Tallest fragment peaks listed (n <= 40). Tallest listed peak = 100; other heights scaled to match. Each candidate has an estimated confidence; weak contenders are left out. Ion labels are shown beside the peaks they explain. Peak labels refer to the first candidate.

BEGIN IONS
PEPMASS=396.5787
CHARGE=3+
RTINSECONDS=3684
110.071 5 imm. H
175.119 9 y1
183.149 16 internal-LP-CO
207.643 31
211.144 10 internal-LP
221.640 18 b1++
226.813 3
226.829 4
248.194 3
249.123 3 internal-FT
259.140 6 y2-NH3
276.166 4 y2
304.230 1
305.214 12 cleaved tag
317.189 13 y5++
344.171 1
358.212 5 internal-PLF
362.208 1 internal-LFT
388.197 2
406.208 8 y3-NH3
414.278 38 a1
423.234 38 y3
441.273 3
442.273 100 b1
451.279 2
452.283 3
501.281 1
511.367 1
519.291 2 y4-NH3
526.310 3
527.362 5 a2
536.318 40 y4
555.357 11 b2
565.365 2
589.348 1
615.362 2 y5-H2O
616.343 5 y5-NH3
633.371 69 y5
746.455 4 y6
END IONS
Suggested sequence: (tmtpro)-HLPLFTR
Reliability: 0.99
Modified residues: a TMTpro tag on the N-terminus; Monoisotopic mass: 1186.7147 Da; Matched intensity: 88%; Neutral mass: 1186.714 Da; Stretches of unproven order: none

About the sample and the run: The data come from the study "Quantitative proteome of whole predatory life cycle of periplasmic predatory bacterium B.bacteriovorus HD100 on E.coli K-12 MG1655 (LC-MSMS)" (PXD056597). Sampled organism(s): Bdellovibrio bacteriovorus HD100. Digestion protease: trypsin. Run on Orbitrap Fusion Lumos.